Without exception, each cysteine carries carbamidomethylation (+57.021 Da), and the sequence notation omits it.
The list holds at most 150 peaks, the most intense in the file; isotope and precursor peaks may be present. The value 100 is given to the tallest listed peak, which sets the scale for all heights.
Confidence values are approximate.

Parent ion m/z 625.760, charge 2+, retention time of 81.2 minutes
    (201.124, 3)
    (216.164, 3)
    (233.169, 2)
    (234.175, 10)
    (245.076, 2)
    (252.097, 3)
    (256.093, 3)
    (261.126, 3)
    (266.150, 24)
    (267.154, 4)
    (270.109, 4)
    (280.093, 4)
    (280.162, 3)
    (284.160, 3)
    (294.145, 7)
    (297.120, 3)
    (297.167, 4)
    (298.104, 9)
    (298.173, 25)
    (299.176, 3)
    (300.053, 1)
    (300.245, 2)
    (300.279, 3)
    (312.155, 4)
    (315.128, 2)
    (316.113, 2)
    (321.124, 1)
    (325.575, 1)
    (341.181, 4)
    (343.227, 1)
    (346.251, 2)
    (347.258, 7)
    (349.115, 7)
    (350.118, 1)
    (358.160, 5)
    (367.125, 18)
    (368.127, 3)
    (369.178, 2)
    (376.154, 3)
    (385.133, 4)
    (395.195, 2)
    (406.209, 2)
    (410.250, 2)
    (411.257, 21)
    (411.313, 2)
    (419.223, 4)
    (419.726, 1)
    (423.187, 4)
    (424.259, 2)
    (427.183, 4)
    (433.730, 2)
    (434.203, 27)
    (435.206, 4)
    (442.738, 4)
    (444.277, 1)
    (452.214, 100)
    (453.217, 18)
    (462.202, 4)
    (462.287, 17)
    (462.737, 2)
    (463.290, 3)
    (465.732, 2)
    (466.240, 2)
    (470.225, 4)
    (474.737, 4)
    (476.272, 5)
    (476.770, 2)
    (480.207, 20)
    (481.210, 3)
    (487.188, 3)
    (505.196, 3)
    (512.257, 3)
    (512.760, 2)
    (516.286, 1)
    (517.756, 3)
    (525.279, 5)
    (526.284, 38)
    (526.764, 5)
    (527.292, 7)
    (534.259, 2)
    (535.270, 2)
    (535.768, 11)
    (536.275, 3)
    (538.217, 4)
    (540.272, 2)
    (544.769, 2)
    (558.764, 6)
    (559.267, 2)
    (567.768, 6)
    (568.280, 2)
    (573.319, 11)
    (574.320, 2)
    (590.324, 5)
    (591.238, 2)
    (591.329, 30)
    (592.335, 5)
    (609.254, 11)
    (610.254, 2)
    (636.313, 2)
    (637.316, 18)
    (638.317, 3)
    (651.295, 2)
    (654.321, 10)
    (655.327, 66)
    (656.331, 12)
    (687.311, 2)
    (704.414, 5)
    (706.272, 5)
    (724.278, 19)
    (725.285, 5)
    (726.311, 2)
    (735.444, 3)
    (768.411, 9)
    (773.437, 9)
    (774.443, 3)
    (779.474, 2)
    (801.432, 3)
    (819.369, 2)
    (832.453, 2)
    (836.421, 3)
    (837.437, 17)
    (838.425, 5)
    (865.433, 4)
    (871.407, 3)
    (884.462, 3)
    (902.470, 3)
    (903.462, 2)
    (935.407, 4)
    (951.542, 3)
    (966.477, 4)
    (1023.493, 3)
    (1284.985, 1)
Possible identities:
1) EGES(+79.97)LEDLM(+15.99)K(+4.03): 0.99
PTMs: phosphorylation on S4, oxidation on M9 and a SILAC label on K10
Elemental formula: C47H76[2H]4N11O24PS
Backbone bonds with an ion: 6 of 9
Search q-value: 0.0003
From protein: Plastin-2 (LCP1, P13796)
Neutral mass: 1249.505 Da
Annotation: 298.17 (y2+) | 411.26 (y3+) | 526.28 (y4+) | 655.33 (y5+) | 768.41 (y6+) | 935.41 (y7+) | 316.11 (b3+) | 234.18 (y2-CH4SO+) | 280.16 (y2-H2O+) | 347.26 (y3-CH4SO+) | 462.29 (y4-CH4SO+) | 591.33 (y5-CH4SO+) | 637.32 (y5-H2O+) | 704.41 (y6-CH4SO+) | 837.44 (y7-H3PO4+) | 871.41 (y7-CH4SO+) | 419.22 (y7-H3PO4++) | 966.48 (y8-H3PO4+) | 1023.49 (y9-H3PO4+) | 512.26 (y9-H3PO4++) | 298.10 (b3-H2O+) | 385.13 (b4-H3PO4+) | 358.16 (int(LED)) | 376.15 (int(DLM(+15.99))) | 505.20 (int(EDLM(+15.99))) | 299.18 (y2+ isotope) | 419.73 (y7-H3PO4++ isotope) | 463.29 (y4-CH4SO+ isotope) | 512.76 (y9-H3PO4++ isotope) | 527.29 (y4+ isotope) | 592.34 (y5-CH4SO+ isotope) | 638.32 (y5-H2O+ isotope) | 656.33 (y5+ isotope)

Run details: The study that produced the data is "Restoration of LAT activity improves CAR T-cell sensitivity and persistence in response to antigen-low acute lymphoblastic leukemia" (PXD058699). Sample source (organism): Homo sapiens. Recorded for this sample: strain: Jurkat (CD22BBz CAR clone) co-incubated with NALM6; material: cells; time: 15 min co-incubation; extract: phosphopeptides (TiO2 and Fe-NTA enrichment); fraction: high pH fraction 5. Protein cleavage by trypsin. Precursors were fragmented using HCD; instrument: Q Exactive HF-X.